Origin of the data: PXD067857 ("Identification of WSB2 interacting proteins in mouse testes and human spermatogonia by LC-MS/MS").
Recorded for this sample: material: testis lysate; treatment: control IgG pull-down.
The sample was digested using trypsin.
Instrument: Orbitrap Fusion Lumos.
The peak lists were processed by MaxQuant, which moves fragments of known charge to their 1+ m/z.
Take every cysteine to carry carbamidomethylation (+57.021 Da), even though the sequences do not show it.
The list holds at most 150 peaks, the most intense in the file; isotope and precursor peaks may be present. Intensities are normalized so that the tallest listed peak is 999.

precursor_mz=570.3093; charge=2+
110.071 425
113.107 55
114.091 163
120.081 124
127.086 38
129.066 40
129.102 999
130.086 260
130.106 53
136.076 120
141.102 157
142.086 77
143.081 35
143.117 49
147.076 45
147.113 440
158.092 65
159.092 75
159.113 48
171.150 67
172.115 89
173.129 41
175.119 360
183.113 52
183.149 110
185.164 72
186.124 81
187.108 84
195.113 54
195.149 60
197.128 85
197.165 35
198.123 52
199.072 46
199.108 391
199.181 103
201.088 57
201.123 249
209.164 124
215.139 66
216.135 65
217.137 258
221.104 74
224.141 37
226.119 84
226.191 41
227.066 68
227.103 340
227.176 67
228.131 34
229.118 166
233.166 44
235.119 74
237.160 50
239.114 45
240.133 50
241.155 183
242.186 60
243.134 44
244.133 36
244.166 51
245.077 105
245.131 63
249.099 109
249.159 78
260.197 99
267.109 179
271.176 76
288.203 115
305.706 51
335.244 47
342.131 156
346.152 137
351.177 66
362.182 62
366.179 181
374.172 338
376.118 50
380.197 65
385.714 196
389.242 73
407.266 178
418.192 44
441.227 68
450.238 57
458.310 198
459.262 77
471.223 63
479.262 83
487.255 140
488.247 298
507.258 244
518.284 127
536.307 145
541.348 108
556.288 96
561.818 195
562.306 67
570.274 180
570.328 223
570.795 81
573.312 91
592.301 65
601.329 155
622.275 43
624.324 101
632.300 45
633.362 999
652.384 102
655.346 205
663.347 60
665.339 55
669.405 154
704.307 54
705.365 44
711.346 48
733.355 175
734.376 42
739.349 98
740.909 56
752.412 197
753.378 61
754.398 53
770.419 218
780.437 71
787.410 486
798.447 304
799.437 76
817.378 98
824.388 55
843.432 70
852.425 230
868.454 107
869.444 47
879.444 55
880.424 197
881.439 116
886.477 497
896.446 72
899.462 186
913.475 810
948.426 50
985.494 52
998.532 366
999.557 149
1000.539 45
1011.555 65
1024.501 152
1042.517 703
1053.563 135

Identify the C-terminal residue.
Lysine (K).

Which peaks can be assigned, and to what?
y1 +K (147.113); y2 +L (260.197); y3 +F (407.266); y4 +E (536.307); y5 +P (633.362); y6 +H (770.419); y6²⁺ (385.714); y7 +E (899.462); y7²⁺ (450.238); y8 +V (998.532); b1 +(+42.01)-V (142.086); b2 +V (241.155); b4 +EH (507.258); b6 +PE (733.355); b7 +F (880.424); y1-H2O (129.102); y1-NH3 (130.086); y2-H2O (242.186); y6-H2O (752.412); y7-H2O²⁺ (441.227); b4-H2O²⁺ (245.131); b8-H2O²⁺ (488.247); a1 (114.091); a4 (479.262); a7 (852.425); internal VEH (366.179); internal PEF (374.172); internal PEFL (487.255); immonium H (110.071); immonium F (120.081); y1-H2O M+1 (130.106)

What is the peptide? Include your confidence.
(+42.01)-VVEHPEFLK
Probability: 99%
Lower-ranked matches: none close

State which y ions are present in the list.
y1, y2, y3, y4, y5, y6, y7 and y8.